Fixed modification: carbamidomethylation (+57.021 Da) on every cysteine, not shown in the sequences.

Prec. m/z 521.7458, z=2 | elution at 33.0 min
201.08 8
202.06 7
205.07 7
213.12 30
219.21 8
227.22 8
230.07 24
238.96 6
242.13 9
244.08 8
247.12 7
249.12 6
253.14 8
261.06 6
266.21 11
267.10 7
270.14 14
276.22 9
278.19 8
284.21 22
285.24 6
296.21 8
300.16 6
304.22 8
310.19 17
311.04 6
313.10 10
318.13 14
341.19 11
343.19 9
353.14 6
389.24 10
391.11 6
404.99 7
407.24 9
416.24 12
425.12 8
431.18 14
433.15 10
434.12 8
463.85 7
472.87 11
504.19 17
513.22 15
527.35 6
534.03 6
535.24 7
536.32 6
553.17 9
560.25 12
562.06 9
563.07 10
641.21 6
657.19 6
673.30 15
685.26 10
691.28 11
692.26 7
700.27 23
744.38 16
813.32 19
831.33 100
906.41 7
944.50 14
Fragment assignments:
  213.12 b2-NH3
  230.07 b2
  700.27 y5
  813.32 y6
  310.19 y2
  343.19 b3
  407.24 y6++ or y3-H2O
  553.17 y4
  425.12 y3
  535.24 y4-H2O
Ranking:
1. NDLFQDYK (0.99)
Mods: none | Chemical formula: C47H67N11O16 | Calculated monoisotopic mass: 1041.4767 Da | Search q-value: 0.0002 | Source protein: 5'-3' exonuclease (ypcP, P54161) | Organism: Bacillus subtilis | Measured neutral mass: 1041.477 Da

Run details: Sampled organism(s): Bacillus subtilis subsp. subtilis NCIB 3610 = ATCC 6051 = DSM 10. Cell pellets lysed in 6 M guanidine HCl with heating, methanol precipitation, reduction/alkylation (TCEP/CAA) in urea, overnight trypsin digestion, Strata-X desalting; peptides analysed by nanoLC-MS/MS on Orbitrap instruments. Experimental condition: strain: NCIB 3610; material: pellicle biofilm cells; time: 32 h. Cleaved with trypsin. Fragmentation technique: HCD. The fragment scans are low resolution (about ±0.5 m/z).